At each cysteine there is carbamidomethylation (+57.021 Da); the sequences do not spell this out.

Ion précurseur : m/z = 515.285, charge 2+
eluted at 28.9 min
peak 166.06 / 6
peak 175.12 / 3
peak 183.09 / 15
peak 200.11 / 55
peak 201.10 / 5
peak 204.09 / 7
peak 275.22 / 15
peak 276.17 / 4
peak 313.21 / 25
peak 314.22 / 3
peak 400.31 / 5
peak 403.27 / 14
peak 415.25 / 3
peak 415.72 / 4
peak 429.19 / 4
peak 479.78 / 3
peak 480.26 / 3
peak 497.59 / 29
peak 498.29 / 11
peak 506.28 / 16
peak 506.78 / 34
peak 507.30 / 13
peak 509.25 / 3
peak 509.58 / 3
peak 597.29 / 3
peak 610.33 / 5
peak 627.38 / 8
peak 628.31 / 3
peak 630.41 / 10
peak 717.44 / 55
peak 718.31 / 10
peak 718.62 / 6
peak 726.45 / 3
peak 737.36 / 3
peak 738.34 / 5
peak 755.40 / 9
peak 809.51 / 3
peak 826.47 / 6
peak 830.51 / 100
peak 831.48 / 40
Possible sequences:
1) AQLSNIQAGK (99%)
Modifications: none | Formula: C43H76N14O15 | Theoretical neutral mass: 1028.5615 Da | Bond coverage: 7 of 9 | From protein: T-complex protein 1 subunit gamma (AB1Y20_007381, A0AB34IXD6) | Taxon: Prymnesium parvum | Precursor neutral mass: 1028.555 Da
Matched peaks: 204.09: y2; 275.22: y3; 403.27: y4; 630.41: y6; 717.44: y7; 830.51: y8; 415.72: y8^2; 479.78: y9^2; 200.11: b2; 313.21: b3; 400.31: b4; 627.38: b6; 755.40: b7; 826.47: b8; 498.29: y5-18; 183.09: b2-17; 610.33: b6-17; 737.36: b7-18; 738.34: b7-17; 809.51: b8-17; 506.78: precursor-18^2; 628.31: b6 13C; 718.31: y7 13C; 831.48: y8 13C

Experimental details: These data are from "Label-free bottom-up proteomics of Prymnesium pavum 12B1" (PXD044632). The sample analysed here came from Prymnesium parvum. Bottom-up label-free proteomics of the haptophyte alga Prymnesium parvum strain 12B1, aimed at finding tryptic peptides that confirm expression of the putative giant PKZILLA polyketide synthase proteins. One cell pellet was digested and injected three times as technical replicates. The sample: strain: 12B1; material: lyophilized cell pellet; extract: tryptic peptides (urea/SDS lysate). Peptides were produced with trypsin as the protease. Acquired on Orbitrap Fusion with CID. MS2 resolution: low (0.5 m/z tolerance).